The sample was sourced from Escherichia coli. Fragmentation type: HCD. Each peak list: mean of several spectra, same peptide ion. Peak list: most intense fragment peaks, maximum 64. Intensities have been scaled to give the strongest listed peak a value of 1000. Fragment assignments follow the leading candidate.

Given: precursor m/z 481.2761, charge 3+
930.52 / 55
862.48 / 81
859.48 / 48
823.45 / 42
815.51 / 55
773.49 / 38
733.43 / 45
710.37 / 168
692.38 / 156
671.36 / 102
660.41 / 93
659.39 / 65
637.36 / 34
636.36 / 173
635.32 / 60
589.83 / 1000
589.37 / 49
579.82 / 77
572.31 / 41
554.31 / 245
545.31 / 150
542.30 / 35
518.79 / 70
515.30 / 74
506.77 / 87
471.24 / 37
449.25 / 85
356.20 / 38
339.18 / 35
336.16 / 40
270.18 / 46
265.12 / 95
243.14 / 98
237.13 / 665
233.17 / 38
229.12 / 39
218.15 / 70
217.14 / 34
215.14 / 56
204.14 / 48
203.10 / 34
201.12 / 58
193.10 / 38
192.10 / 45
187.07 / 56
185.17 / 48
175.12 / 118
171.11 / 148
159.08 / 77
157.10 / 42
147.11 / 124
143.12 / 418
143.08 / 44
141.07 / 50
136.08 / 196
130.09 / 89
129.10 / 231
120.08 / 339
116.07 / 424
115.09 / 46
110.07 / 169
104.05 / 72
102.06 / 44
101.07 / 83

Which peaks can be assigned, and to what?
y8	859.48
y9	930.52
y10++	515.30
y11++	579.82
y12++	636.36
b2	171.11
b11++	545.31
a2	143.12
imm(E)	102.06
imm(H)	110.07

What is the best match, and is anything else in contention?
#1 AVLEVAGVHNVLAK and a sodium ion in place of a proton (+21.982 Da), position not fixed by the fragments	firm, 99%

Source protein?
Small ribosomal subunit protein uS5 (rpsE, P0A7W1), residues 113 to 126.

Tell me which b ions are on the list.
b2 and b11.

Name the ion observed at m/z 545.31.
What appears at m/z 545.31 is b11++, namely the first 11 residues (AVLEVAGVHNV), charge 2+.